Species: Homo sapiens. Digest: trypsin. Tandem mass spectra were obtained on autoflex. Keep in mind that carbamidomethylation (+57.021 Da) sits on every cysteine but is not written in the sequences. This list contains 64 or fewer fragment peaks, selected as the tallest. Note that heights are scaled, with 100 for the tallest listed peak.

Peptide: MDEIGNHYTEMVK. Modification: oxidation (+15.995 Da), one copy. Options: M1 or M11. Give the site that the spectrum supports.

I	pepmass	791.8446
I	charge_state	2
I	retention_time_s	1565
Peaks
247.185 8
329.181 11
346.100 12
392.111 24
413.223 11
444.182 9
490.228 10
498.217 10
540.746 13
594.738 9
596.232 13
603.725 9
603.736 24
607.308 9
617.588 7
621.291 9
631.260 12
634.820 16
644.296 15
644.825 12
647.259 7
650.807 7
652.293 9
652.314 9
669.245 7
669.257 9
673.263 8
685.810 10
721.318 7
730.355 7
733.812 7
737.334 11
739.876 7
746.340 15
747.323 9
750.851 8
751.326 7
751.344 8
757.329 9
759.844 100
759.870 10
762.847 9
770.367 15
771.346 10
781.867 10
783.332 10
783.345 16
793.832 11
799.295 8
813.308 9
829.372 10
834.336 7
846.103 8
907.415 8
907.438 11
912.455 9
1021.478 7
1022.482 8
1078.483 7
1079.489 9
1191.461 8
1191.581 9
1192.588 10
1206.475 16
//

M1 carries the modification: M[Oxidation]DEIGNHYTEMVK. What is seen for b3 at 392.111, b10^2 at 603.736 and b10 at 1206.475 fits M1 and does not fit M11.

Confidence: confident, 99%
Fragment ions:
607.308 y5
770.367 y6 +Y
907.438 y7 +H
1021.478 y8 +N
1078.483 y9 +G
1191.581 y10 +I
392.111 b3 +M[Oxidation]DE
813.308 b7
1206.475 b10 +YTE
603.736 b10^2
669.257 b11^2 +M
652.293 y11-17^2
498.217 b5-64
594.738 b10-18^2
759.844 precursor-64^2
783.332 precursor-17^2
1022.482 y8 M+1
1079.489 y9 M+1
1192.588 y10 M+1